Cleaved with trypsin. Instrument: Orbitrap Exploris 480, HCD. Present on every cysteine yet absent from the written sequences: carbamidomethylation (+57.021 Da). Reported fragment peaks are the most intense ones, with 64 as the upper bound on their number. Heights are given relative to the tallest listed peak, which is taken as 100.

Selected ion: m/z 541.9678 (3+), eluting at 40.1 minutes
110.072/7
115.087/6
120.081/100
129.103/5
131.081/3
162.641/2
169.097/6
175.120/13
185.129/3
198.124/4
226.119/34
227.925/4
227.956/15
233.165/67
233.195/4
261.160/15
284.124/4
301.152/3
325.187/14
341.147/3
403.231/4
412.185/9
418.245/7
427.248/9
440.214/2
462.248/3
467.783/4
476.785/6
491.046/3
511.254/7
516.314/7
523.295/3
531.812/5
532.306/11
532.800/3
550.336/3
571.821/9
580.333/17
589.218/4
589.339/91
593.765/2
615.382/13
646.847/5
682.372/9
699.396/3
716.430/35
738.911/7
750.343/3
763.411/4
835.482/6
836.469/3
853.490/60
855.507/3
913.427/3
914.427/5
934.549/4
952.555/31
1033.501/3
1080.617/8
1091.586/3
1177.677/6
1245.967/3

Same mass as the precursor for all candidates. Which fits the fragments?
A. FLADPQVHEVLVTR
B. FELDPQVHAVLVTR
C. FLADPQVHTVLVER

C = FLADPQVHTVLVER. Counting the matched b and y ions gives 13 for A, 2 for B and 16 for C.

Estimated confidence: near certain
Fragment ions: 110.072 [H immonium], 120.081 [F immonium], 175.120 [y1], 185.129 [internal-LA], 198.124 [internal-PQ-CO], 226.119 [internal-PQ], 233.165 [a2], 261.160 [b2], 284.124 [internal-ADP], 325.187 [internal-PQV], 341.147 [internal-DPQ], 403.231 [y3], 412.185 [internal-ADPQ], 418.245 [y7-H2O^2], 427.248 [y7^2], 440.214 [internal-DPQV], 462.248 [internal-PQVH], 467.783 [y8-H2O^2], 476.785 [y8^2], 516.314 [y4], 531.812 [y9-H2O^2], 532.306 [y9-NH3^2], 580.333 [y10-H2O^2], 589.339 [y10^2], 615.382 [y5], 646.847 [y11^2], 682.372 [y12^2], 699.396 [y6-NH3], 716.430 [y6], 738.911 [y13^2], 835.482 [y7-H2O], 836.469 [y7-NH3], 853.490 [y7], 934.549 [y8-H2O], 952.555 [y8], 1080.617 [y9], 1177.677 [y10]